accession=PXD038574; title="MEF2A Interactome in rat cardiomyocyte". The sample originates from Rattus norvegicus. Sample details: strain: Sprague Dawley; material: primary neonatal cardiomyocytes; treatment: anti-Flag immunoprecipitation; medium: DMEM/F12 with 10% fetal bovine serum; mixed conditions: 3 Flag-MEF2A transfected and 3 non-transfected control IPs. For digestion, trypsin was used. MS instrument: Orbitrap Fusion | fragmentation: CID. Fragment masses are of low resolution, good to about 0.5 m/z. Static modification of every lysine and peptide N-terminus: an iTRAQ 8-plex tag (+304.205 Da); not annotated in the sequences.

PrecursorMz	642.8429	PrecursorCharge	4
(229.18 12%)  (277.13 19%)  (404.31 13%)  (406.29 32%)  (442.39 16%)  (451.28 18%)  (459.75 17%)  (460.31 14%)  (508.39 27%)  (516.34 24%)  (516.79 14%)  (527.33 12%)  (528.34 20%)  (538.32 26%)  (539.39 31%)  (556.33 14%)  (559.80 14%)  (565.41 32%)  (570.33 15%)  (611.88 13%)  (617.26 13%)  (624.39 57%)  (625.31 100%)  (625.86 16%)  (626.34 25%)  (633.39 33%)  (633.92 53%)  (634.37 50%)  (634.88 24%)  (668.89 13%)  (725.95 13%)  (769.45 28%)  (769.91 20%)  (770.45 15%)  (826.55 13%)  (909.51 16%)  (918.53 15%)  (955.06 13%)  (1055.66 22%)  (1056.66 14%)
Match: NLQEEISDLTEQLGEGGK (confidence 90%)
Precursor error: -4.5 ppm
Intensity explained: 19%
Bonds covered: 9 of 17
Precursor neutral mass: 2567.342 Da
Order taken from the database: N1-Q3, D8-L9, T10-L13, G14-E15
Matched peaks: 451.28 = y1 | 508.39 = y2 | 565.41 = y3 | 611.88 = y9++ | 725.95 = y11++ | 769.45 = y12++ | 909.51 = b13++ | 918.53 = b5 | 955.06 = y15++